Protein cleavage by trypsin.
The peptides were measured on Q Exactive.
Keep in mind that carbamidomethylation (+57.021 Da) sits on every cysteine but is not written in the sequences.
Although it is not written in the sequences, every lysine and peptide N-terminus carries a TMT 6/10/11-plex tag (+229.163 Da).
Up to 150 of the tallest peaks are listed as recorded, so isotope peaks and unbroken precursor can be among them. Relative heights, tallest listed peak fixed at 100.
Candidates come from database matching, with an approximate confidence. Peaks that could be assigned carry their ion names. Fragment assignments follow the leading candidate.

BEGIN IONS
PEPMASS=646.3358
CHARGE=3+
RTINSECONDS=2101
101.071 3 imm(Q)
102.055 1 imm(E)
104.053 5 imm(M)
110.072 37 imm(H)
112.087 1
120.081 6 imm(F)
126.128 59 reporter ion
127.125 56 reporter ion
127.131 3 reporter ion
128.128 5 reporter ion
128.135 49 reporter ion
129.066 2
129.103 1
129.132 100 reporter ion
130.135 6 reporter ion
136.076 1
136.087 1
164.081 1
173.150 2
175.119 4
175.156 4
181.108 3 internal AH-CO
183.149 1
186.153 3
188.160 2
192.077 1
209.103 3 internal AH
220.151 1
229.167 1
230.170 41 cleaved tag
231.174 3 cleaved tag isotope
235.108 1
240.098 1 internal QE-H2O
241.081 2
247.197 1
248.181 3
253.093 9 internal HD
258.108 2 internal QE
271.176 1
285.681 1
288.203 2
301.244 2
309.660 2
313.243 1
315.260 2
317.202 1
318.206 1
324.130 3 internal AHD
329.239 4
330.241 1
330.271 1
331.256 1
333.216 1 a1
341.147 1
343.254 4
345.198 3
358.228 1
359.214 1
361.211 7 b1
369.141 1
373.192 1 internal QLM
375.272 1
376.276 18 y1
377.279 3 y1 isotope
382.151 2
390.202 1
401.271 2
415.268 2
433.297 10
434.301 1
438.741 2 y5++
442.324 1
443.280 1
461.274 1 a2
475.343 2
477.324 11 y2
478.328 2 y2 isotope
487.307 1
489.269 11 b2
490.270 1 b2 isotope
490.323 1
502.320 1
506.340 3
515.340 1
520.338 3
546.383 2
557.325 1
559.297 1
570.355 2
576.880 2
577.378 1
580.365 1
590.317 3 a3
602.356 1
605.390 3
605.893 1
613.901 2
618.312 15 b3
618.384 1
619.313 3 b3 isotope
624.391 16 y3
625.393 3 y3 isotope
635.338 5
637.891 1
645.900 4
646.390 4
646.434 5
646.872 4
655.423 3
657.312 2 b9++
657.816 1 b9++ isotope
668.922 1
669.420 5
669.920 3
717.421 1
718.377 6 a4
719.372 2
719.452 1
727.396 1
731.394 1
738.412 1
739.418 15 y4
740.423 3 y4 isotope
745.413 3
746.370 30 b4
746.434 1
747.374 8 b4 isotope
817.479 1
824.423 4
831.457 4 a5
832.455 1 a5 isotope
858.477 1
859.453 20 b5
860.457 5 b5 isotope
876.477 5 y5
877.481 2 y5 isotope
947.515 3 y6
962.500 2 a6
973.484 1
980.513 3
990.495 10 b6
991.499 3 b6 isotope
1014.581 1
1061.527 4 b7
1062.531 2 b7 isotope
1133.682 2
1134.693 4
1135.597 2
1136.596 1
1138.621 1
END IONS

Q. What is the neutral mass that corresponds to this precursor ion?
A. (m/z − 1.00728) × 3 = 1935.986 Da.

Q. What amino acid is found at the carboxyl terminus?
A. Lysine, written K.

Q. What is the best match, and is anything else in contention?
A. MQEQLMAHDFTK
Posterior probability: 0.99
Could also be: none

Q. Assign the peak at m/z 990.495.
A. The identity of the m/z 990.495 peak is b6: the first 6 residues (MQEQLM), charge 1+.

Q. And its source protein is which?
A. EH domain-containing protein 2b (ehd2b, Q6P3J7), residues 357 to 368.

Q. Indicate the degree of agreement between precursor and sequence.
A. The error is -5.0 ppm, given a calculated m/z of 646.3390.

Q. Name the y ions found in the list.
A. y1, y2, y3, y4, y5 and y6.